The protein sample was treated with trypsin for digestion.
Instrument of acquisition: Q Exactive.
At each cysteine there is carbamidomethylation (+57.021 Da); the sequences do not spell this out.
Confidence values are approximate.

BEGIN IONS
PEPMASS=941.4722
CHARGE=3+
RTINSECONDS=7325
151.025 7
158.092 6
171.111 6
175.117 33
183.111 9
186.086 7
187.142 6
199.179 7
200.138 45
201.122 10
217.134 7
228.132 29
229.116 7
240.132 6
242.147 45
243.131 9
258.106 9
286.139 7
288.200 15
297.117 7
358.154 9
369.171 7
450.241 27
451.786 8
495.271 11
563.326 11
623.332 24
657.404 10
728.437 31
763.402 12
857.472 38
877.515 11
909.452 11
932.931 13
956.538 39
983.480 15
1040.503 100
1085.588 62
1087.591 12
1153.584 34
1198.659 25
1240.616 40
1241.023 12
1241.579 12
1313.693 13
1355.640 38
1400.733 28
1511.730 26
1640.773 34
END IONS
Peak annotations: {"y1 +R": 175.117, "y3 +FQ": 450.241, "y4 +I": 563.326, "y6 +AE": 763.402, "y8 +GY": 983.480, "y9 +G": 1040.503, "y10 +L": 1153.584, "y11 +S": 1240.616, "y12 +D": 1355.640, "y14 +GV": 1511.730, "y15 +E": 1640.773, "b2 +IG": 171.111, "y1-NH3": 158.092, "int(GGA)": 186.086, "int(LGG)": 228.132, "int(EGV)": 286.139}
What it could be:
1) IGLNDSGGARIQEGVDSLGGYAEIFQR | highly likely
Mods: none
Elemental formula: C121H192N36O42
Precursor error: -1.7 ppm
Matched intensity: 43%
Bond coverage: 12 of 26
Residues the ladder does not order: I1-G2, L3-Q12, G14-V15, G20-Y21, A22-E23, F25-Q26